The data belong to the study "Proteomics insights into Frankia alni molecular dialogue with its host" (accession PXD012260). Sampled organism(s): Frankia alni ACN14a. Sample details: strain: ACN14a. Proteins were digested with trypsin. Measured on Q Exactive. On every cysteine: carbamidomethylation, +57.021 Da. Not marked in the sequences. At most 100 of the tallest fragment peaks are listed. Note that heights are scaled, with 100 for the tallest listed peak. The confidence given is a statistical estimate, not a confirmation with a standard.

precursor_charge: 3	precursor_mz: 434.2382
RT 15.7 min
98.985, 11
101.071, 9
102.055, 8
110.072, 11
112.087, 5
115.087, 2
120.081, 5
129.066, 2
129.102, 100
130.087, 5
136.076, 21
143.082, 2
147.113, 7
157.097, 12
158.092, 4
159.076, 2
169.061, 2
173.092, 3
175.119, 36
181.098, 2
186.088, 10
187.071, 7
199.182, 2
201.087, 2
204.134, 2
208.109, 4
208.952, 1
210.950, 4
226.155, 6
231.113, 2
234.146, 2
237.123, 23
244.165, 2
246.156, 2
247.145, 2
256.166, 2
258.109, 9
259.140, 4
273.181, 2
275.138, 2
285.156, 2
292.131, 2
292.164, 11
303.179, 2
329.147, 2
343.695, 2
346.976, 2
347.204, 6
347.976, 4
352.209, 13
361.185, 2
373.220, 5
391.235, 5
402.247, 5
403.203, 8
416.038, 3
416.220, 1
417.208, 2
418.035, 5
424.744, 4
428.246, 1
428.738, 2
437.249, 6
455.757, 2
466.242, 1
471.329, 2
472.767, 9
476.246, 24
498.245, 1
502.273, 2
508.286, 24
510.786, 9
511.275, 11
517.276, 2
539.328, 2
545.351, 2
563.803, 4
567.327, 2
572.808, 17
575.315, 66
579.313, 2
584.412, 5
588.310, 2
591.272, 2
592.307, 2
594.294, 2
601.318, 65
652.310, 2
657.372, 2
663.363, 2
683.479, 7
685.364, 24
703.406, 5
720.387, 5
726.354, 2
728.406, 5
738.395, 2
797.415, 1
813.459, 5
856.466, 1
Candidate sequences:
* VGEAAQAETIRR (prob. 99%)
PTMs: none; Calculated mass: 1299.6895 Da; Mass error: +2.5 ppm; Intensity explained: 43%; Cleavages seen: 8 of 11; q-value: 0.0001; Source protein: GTP pyrophosphokinase (ATP:GTP 3'-pyrophosphotransferase) (PpGpp synthetase I) ((P)ppGpp synthetase) (relA1, Q0RNU0); Residues: 102-113; Organism: Frankia alni; Stretches of unproven order: A7-E8, T9-R11
Peaks accounted for: 129.102 -> a2, 601.318 -> y11++, 175.119 -> y1, 508.286 -> y9++, 572.808 -> y10++, 157.097 -> b2, 472.767 -> y8++, 101.071 -> Imm-Q, 258.109 -> int(GEA), 102.055 -> Imm-E, 437.249 -> y7++, 728.406 -> y6-NH3, 112.087 -> Imm-R-NH3, 373.220 -> y6++, 158.092 -> y1-NH3, 545.351 -> y4, 273.181 -> y4++, 657.372 -> y5-NH3, 428.738 -> y7-NH3++, 329.147 -> int(QAE), 428.246 -> y7-H2O++, 856.466 -> y7-NH3